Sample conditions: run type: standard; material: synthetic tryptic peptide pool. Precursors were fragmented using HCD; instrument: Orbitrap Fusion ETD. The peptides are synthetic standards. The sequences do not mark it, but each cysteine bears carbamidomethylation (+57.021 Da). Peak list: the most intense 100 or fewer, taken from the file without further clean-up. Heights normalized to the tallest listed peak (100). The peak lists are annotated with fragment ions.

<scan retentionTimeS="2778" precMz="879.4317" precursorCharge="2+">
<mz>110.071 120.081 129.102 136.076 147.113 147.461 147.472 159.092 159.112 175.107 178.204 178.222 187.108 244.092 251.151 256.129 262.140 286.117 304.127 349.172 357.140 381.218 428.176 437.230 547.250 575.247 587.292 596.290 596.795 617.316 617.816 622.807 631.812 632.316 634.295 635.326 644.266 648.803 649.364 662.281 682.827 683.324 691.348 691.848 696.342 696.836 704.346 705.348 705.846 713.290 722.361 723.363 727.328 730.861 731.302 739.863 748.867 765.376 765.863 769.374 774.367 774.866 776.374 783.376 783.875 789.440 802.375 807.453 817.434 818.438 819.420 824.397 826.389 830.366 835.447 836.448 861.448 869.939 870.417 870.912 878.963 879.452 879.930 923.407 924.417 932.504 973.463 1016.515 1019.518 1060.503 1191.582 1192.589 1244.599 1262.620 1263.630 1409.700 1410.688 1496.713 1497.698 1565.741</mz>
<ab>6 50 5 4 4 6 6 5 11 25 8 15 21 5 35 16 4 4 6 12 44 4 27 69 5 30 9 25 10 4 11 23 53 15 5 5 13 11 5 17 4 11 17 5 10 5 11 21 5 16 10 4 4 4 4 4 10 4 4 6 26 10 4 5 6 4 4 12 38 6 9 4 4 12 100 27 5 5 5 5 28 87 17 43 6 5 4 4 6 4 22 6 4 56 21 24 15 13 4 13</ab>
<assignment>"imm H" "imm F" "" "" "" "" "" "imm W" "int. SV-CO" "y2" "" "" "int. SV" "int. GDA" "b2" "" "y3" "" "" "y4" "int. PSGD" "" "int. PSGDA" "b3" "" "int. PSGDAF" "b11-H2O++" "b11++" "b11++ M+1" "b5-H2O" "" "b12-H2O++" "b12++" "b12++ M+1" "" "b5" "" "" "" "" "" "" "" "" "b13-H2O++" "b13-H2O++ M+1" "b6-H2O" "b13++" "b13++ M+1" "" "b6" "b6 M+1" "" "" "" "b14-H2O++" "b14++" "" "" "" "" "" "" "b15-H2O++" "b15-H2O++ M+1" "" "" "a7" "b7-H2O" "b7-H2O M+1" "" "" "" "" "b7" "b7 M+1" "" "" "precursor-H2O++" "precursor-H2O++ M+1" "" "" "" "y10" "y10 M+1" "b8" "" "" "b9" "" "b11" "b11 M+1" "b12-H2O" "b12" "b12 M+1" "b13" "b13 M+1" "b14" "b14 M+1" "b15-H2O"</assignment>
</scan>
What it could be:
#1 LHWPTSLPSGDAFSSVG, probability 0.99
Chemical formula: C80H116N20O25; Monoisotopic mass: 1756.8420 Da; Explained intensity: 69%; Backbone bonds with an ion: 12 of 16; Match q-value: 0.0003; Precursor neutral mass: 1756.849 Da; Order not shown by the fragments: L1-H2, P4-T5, G10-D11, V16-G17